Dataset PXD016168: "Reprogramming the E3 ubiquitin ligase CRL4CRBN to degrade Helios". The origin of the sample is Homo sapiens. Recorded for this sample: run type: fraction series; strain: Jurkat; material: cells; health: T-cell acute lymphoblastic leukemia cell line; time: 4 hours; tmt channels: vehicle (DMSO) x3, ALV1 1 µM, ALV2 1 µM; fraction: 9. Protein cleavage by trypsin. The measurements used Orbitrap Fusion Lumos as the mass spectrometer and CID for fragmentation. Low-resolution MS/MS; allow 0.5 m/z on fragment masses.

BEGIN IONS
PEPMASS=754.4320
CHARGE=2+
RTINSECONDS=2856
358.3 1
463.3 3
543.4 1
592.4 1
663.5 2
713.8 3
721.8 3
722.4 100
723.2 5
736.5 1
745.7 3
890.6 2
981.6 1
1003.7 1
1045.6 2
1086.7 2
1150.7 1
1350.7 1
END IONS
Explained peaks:
y2: 463.3
y3: 592.4
prec-18^2: 745.7
b7: 1045.6
Proposed peptides:
1. (tmt)-QM(ox)INLAESK(tmt): highly likely
Precursor mass error: +0.9 ppm
Matched intensity: 7%
Protein match: MORC family CW-type zinc finger protein 3 (MORC3, Q14149)
Residues: 155-163
Organism: Homo sapiens
Observed mass: 1506.849 Da
Stretches of unproven order: Q1-A6, S8-K9